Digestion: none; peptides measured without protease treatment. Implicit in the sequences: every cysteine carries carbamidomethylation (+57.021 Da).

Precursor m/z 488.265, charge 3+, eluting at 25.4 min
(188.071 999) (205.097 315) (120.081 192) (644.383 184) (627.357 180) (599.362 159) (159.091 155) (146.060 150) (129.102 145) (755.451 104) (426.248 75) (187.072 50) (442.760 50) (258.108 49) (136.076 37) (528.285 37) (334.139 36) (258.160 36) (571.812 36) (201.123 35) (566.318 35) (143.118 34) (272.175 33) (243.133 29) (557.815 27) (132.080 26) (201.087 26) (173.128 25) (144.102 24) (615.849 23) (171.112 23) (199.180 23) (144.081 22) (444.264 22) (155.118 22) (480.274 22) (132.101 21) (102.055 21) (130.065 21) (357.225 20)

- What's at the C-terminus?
  Tryptophan (W)

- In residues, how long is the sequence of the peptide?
  13 residues in total.

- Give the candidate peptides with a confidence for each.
  LSRNGVKFGEAVW
Conf.: 99%

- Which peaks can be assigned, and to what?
  y1 (205.097) | b2 (201.123) | b3 (357.225) | b5 (528.285) | b6 (627.357) | b7 (755.451) | b9^2 (480.274) | b8-H2O^2 (442.760) | a2 (173.128) | a6 (599.362) | internal GEA (258.108) | internal FGE (334.139) | imm(E) (102.055) | imm(F) (120.081) | imm(W) (159.091)